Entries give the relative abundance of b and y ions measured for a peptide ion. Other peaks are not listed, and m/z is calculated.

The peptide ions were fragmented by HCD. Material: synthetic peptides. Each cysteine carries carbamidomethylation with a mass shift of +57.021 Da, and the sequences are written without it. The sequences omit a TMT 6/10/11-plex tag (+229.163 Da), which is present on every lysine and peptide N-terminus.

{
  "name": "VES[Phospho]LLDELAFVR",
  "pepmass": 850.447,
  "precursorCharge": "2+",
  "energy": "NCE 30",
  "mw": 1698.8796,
  "productMz": [175.119,274.187,329.239,421.256,458.281,492.293,605.377,734.420,849.446,851.448,962.531,966.475,1075.615,1095.517,1242.613],
  "intensity": [530,80,470,160,610,160,330,1000,290,500,210,240,430,190,110],
  "annotation": ["y1","y2","b1","y3","b2","y4","y5","y6","y7","b5","y8","b6","y9","b7","y10"]
}

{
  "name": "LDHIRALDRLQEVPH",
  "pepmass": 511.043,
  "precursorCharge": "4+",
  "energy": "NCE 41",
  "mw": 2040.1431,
  "productMz": [156.077,253.130,298.174,343.254,354.716,432.766,440.596,458.281,468.285,478.291,520.977,524.827,528.630,563.991,582.340,595.340,597.014,629.365,708.424,716.933,723.912],
  "intensity": [660,380,100,90,20,50,60,850,20,50,300,20,40,1000,230,210,110,50,100,40,50],
  "annotation": ["y1","y2","b3++","b1","b4++","b5++","b9+++","b2","b6++","b10+++","b11+++","b7++","y13+++","b12+++","b8++","b3","b13+++","b14+++","b4","b10++","y12++"]
}

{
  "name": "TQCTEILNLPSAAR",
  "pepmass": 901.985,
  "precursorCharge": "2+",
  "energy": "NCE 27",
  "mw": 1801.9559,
  "productMz": [175.119,246.156,317.193,331.218,404.225,459.276,501.278,614.362,619.307,720.355,728.405,841.489,849.397,954.573,962.481,1075.566,1083.616,1184.663,1189.608,1302.693,1344.694,1472.753,1628.852],
  "intensity": [810,90,100,890,70,540,1000,320,200,180,340,420,650,360,500,260,120,180,360,440,130,140,60],
  "annotation": ["y1","y2","y3","b1","y4","b2","y5","y6","b3","b4","y7","y8","b5","y9","b6","b7","y10","y11","b8","b9","y12","y13","b13"]
}

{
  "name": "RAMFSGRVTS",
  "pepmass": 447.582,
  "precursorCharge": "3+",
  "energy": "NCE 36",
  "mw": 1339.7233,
  "productMz": [104.052,106.050,193.639,207.098,229.158,294.678,303.664,306.166,368.212,386.271,411.728,457.308,462.267,518.290,519.289,606.321,753.389,879.471,884.429,955.467],
  "intensity": [193,228,263,211,88,70,18,35,70,35,175,35,53,35,509,1000,456,18,88,88],
  "annotation": ["imm M","y1","b1++","y2","b2++","b3++","y6++","y3","b4++","b1","b5++","b2","y4","b7++","y5","y6","y7","b6","y8","y9"]
}

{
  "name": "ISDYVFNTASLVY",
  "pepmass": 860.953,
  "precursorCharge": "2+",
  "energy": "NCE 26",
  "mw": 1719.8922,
  "productMz": [182.081,281.150,394.234,545.313,708.377,807.445,954.513,1068.556,1169.604,1240.641,1327.673,1440.757],
  "intensity": [50,283,33,67,183,1000,666,417,117,150,167,67],
  "annotation": ["y1","y2","y3","b3","b4","b5","b6","b7","b8","b9","b10","b11"]
}

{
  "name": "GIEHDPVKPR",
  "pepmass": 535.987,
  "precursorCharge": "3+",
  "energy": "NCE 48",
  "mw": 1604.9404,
  "productMz": [175.119,272.172,287.192,315.218,333.692,364.753,391.206,400.276,413.279,439.732,529.318,539.322,629.430,666.377,728.498,781.404,825.551,940.578],
  "intensity": [260,380,510,30,120,40,160,480,1000,20,860,10,50,110,40,300,250,20],
  "annotation": ["y1","y2","b1","y3++","b4++","y4++","b5++","b2","y5++","b6++","b3","y7++","y3","b4","y4","b5","y5","y6"]
}

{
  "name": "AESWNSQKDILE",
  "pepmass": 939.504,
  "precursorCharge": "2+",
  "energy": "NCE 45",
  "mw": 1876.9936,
  "productMz": [148.060,261.145,301.207,430.250,517.282,695.380,703.361,752.893,789.404,817.404,846.513,904.436,974.572,1032.495,1061.604],
  "intensity": [20,30,800,1000,670,40,190,260,90,240,60,110,10,70,30],
  "annotation": ["y1","y2","b1","b2","b3","b8++","b4","b9++","y11++","b5","y5","b6","y6","b7","y7"]
}

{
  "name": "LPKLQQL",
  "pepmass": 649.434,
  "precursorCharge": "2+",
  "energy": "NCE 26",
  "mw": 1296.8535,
  "productMz": [260.160,343.254,388.219,455.828,478.311,519.857,583.887,797.565,858.561,910.649,955.614],
  "intensity": [40,1000,10,110,140,390,580,10,10,20,630],
  "annotation": ["y2","b1","y3","b4++","y6++","b5++","b6++","b3","y5","b4","y6"]
}

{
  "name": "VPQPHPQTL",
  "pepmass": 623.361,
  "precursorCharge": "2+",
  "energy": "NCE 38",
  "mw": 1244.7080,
  "productMz": [132.102,233.150,329.239,361.208,394.734,426.291,443.261,458.261,507.290,554.350,557.814,595.320,651.403,692.373,788.462,917.484],
  "intensity": [50,50,1000,80,450,70,70,630,320,1000,50,20,60,100,590,100],
  "annotation": ["y1","y2","b1","y3","b5++","b2","b6++","y4","b7++","b3","b8++","y5","b4","y6","b5","y8"]
}